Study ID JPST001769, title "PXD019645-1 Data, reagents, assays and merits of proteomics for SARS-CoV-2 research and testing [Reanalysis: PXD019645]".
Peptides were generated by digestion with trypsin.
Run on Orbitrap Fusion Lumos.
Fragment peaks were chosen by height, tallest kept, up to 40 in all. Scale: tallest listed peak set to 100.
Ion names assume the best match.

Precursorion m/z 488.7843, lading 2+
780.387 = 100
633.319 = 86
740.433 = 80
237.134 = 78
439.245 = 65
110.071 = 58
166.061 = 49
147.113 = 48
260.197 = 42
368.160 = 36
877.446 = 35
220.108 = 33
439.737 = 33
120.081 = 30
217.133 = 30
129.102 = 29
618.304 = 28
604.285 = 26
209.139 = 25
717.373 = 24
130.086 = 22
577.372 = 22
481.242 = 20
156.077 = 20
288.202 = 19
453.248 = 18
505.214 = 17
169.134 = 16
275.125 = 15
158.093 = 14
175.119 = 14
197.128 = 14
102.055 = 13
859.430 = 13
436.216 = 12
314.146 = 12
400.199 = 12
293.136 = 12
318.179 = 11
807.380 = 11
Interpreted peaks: {"y6": 740.433, "b2": 237.134, "y7^2+": 439.245, "immonium H": 110.071, "y1": 147.113, "y2": 260.197, "int(YGF)": 368.160, "b4-H2O^2+": 220.108, "immonium F": 120.081, "y1-H2O": 129.102, "b5": 604.285, "a2": 209.139, "b6": 717.373, "y1-NH3": 130.086, "y5": 577.372, "int(YGFI)": 481.242, "b3": 400.199, "int(GFI)": 318.179}
Best match: VHYGFILK, 99%
PTMs: none; Chemical formula: C49H73N11O10; Backbone bonds with an ion: 6 of 7; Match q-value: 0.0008; Stretches of unproven order: G4-F5